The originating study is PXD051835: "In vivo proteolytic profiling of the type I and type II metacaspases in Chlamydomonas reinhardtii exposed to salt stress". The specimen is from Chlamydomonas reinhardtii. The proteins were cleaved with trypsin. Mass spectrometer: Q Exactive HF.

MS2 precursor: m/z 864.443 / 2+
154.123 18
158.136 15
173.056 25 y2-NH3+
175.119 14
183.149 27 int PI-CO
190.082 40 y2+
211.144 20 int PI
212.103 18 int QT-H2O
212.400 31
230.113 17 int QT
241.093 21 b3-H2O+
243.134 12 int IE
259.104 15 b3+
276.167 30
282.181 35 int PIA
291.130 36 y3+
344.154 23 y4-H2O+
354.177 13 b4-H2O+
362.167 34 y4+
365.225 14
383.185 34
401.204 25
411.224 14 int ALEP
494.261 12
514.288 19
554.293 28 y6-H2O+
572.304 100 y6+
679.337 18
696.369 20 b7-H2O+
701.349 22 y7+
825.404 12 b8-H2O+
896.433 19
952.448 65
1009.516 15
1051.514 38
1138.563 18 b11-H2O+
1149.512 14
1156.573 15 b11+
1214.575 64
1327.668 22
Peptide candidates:
1. GNSIQTIEALEPIATGN (prob. 90%)
PTMs: none
Elemental formula: C73H122N20O28
Calculated mass: 1726.8737 Da
Explained intensity: 55%
Bond coverage: 6 of 16
Source protein: Small nuclear ribonucleoprotein G (CHLRE_13g566050v5, A8HRS8)
Residues: 61-77
Taxon: Chlamydomonas reinhardtii